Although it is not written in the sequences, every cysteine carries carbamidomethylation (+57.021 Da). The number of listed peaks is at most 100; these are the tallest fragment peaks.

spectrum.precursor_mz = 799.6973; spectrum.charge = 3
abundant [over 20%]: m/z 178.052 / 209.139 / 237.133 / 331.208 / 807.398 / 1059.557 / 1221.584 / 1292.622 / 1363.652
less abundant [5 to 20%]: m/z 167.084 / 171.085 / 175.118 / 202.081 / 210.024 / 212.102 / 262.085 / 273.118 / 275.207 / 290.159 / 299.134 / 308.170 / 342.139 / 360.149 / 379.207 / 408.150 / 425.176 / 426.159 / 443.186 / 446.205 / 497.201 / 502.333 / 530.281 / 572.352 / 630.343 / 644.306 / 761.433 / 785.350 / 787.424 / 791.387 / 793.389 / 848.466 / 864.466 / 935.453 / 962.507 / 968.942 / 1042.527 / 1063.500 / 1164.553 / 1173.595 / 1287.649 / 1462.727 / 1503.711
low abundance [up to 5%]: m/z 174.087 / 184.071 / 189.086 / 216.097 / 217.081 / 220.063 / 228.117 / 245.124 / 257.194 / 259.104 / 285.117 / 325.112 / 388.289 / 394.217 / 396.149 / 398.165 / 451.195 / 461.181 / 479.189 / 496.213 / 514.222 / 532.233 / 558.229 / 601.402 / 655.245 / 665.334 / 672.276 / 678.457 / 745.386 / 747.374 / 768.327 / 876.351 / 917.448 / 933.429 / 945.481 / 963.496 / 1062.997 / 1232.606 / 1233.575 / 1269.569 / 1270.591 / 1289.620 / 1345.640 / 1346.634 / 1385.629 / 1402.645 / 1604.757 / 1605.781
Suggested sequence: TGNSTATCTTN[Deamidated]NNPNSCVNIKK (prob. 0.85) / TGNSTATCTTNN[Deamidated]NPNSCVNIKK (prob. 0.10)
The peaks do not settle the modification site.
Mods: deamidation on N11
Elemental formula: C93H157N31O39S2
Error: +0.2 ppm
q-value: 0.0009
Species: Mus musculus
Neutral mass: 2396.070 Da
Residues the ladder does not order: T1-N3, T7-C8, T10-N11
Annotation (best match): 245.124 a3, 257.194 y2-18, 259.104 internal GNS, 273.118 b3, 275.207 y2, 299.134 internal PNS, 342.139 b4-18, 360.149 b4, 388.289 y3, 443.186 b5-18, 461.181 internal NSCV, 502.333 y4, 514.222 b6-18, 530.281 y9^2, 532.233 b6, 558.229 internal PNSCV, 601.402 y5, 672.276 internal PNSCVN, 761.433 y6, 848.466 y7, 876.351 b9-18, 933.429 y16^2, 945.481 y8-17, 962.507 y8, 968.942 y17^2, 1042.527 y9-17, 1059.557 y9, 1062.997 y19^2, 1063.500 y19^2 isotope, 1173.595 y10, 1287.649 y11, 1385.629 y12-17, 1503.711 y13, 1604.757 y14

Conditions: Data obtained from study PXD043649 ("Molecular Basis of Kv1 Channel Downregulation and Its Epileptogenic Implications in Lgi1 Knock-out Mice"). organism=Mus musculus. The protein sample was treated with trypsin for digestion. Mass spectrometer: Q Exactive.